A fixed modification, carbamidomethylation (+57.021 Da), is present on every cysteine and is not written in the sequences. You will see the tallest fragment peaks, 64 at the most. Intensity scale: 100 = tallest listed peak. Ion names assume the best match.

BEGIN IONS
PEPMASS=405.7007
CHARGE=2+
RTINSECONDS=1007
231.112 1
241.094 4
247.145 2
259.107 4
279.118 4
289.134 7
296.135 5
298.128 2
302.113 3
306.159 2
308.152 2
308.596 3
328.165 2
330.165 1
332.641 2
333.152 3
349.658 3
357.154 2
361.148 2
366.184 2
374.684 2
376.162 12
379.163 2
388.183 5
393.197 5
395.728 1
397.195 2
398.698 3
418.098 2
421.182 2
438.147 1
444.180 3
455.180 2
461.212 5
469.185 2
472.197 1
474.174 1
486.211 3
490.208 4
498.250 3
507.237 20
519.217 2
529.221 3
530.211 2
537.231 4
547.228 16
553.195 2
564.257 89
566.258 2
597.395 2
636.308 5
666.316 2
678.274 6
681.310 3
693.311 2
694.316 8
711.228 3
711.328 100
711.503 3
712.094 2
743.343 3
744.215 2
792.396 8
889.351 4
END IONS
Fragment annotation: 306.159 is y2; 393.197 is y3; 507.237 is y4; 564.257 is y5; 711.328 is y6; 247.145 is b2; 289.134 is y2-NH3; 376.162 is y3-NH3; 490.208 is y4-NH3; 547.228 is y5-NH3; 693.311 is y6-H2O; 241.094 is int(GNS-H2O); 259.107 is int(GNS)
Likeliest peptide: VFGNSMR
ID confidence: 99%
Mods: none | Precursor mass error: +1.8 ppm | Explained intensity: 65% | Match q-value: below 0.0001 | Organism: Flavobacterium johnsoniae | Observed mass: 809.387 Da | Residues whose order the peaks leave open: M6-R7

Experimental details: The specimen is from Flavobacterium johnsoniae. Cleaved with trypsin. Recorded on timsTOF Pro.